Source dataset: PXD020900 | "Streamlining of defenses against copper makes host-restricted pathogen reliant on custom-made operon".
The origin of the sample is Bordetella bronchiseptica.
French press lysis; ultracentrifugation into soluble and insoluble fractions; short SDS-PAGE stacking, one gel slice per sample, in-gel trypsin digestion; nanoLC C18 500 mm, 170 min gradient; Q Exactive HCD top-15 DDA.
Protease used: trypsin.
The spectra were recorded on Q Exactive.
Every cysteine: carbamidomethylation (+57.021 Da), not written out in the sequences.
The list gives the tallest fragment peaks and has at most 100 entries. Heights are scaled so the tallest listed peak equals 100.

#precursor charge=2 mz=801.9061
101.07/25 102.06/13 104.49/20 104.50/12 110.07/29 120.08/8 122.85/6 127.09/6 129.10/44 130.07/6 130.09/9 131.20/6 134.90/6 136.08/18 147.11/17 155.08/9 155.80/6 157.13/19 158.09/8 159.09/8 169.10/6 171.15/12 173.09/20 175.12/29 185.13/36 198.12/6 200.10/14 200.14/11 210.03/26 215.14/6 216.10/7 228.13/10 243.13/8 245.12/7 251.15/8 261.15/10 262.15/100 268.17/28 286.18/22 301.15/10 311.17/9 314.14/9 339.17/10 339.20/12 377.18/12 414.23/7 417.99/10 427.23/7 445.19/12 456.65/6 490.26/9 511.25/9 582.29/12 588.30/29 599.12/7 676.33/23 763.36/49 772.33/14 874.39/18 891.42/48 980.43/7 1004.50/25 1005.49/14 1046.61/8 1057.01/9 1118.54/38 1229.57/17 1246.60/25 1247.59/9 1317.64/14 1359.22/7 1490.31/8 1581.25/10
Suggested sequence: LATAQNLQSGELDSR [99%]
Elemental formula: C65H111N21O26 | Calculated mass: 1601.8009 Da | Backbone bonds with an ion: 12 of 14 | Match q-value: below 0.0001 | From protein: Flagellar hook-associated protein 2 (fliD, A0ABR4RHA6) | Protein positions: 101-115 | Organism: Bordetella bronchiseptica
Assignments:
| m/z | ion |
|---|---|
| 175.12 | y1 |
| 262.15 | y2 |
| 377.18 | y3 |
| 490.26 | y4 |
| 676.33 | y6 |
| 763.36 | y7 |
| 891.42 | y8 |
| 1004.50 | y9 |
| 1118.54 | y10 |
| 1246.60 | y11 |
| 1317.64 | y12 |
| 185.13 | b2 |
| 286.18 | b3 |
| 158.09 | y1-NH3 |
| 245.12 | y2-NH3 |
| 874.39 | y8-NH3 |
| 1229.57 | y11-NH3 |
| 268.17 | b3-H2O |
| 339.20 | b4-H2O |
| 582.29 | b6-NH3 |
| 157.13 | a2 |
| 155.08 | internal AT-H2O |
| 173.09 | internal AT |
| 200.10 | internal AQ |
| 200.14 | internal NL-CO |
| 215.14 | internal EL-CO |
| 216.10 | internal QS |
| 228.13 | internal NL |
| 243.13 | internal EL |
| 301.15 | internal TAQ |
| 314.14 | internal AQN |
| 427.23 | internal AQNL |
| 445.19 | internal ELDS |
| 101.07 | imm(Q) |
| 102.06 | imm(E) |